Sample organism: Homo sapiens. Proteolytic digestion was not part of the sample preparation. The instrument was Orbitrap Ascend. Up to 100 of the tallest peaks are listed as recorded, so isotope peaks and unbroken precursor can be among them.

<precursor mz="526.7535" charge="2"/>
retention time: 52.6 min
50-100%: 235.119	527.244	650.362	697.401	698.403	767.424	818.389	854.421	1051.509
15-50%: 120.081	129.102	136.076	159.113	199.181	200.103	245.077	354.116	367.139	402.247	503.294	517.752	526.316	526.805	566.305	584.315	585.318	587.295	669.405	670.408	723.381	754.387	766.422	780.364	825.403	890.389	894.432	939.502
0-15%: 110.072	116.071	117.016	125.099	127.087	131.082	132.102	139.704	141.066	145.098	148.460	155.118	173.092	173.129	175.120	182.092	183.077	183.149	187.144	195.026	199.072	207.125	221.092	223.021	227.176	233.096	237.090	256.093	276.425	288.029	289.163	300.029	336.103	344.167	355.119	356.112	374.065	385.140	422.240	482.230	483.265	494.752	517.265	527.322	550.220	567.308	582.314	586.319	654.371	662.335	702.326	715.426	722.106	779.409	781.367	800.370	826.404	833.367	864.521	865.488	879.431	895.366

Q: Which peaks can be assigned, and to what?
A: 175.120 y1, 289.163 y2, 402.247 y3, 503.294 y4, 650.362 y5, 779.409 y6, 894.432 y7, 550.220 b5, 141.066 b2-H2O, 256.093 b3-H2O, 385.140 b4-H2O, 131.082 a2, 517.752 p-H2O^2, 120.081 immonium F

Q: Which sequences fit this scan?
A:
#1 GTDEFTLNR [99%]

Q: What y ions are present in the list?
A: y1, y2, y3, y4, y5, y6 and y7.

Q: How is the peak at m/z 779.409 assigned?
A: m/z 779.409 is identified as y6, representing the last 6 residues (EFTLNR), charge 1+.

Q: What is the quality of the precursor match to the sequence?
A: We calculate m/z 526.7540, so the error is -0.9 ppm.

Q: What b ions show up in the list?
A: b5.